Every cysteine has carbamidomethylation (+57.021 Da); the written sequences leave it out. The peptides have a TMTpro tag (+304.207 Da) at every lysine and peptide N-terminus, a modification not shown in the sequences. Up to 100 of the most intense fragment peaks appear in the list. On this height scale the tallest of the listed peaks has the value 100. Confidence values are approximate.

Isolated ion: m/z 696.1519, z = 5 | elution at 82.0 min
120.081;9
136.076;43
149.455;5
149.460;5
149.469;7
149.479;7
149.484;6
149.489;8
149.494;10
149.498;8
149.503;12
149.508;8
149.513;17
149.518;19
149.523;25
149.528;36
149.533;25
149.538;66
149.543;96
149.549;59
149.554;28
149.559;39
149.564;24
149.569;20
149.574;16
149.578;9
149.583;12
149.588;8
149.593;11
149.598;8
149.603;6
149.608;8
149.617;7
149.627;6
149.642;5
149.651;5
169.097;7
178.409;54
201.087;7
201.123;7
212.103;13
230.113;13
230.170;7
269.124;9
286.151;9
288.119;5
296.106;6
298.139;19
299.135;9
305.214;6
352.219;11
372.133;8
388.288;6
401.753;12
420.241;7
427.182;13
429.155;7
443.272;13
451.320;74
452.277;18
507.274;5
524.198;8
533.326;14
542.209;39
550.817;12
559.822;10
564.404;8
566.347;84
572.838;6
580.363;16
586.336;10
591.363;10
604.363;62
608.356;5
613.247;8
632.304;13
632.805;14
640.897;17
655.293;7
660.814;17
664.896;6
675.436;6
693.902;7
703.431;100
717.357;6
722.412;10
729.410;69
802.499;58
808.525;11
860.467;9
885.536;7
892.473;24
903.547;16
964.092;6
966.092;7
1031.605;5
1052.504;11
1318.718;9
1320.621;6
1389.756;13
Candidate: DLAVVTQSAEAPAEEDLLGPNCYYDK
Probability correct: 99%
Competing matches: none found
Mods: only the fixed ones | Elemental formula: C140[13C]14H240N32[15N]4O52S | Calculated mass: 3475.7314 Da | Mass error: -2.4 ppm | Intensity explained: 43% | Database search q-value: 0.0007 | From protein: Protein LSM14 homolog B (LSM14B, Q9BX40) | Taxon: Homo sapiens
Ion assignments: 136.076 -> imm. Y, 269.124 -> internal GPN, 288.119 -> internal SAE, 298.139 -> internal EAP, 305.214 -> tag ion, 372.133 -> internal PNC, 420.241 -> b1, 427.182 -> internal PAEE, 429.155 -> internal GPNC, 451.320 -> y1, 533.326 -> b2, 542.209 -> internal PAEED, 566.347 -> y2, 604.363 -> b3, 632.304 -> y7++, 632.805 -> y7++ 13C, 655.293 -> internal PAEEDL, 660.814 -> y8++, 675.436 -> a4, 703.431 -> b4, 717.357 -> y9++, 729.410 -> y3, 802.499 -> b5, 885.536 -> b6-H2O, 892.473 -> y4, 903.547 -> b6, 1031.605 -> b7, 1052.504 -> y5, 1318.718 -> b10, 1320.621 -> y8, 1389.756 -> b11

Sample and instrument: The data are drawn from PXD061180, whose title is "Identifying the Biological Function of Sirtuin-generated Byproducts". Sample source (organism): Homo sapiens. The sample: strain: HCT116; material: cell lysate; extract: soluble fraction after 48-58 °C heat gradient; multiplexed treatments: water control, O-acetyl-ADP-ribose, ADP-ribose, nicotinamide, NAD, AMP (1 mM each). The digestion used trypsin. The instrument in this experiment was Orbitrap Fusion Lumos; ions were fragmented by HCD.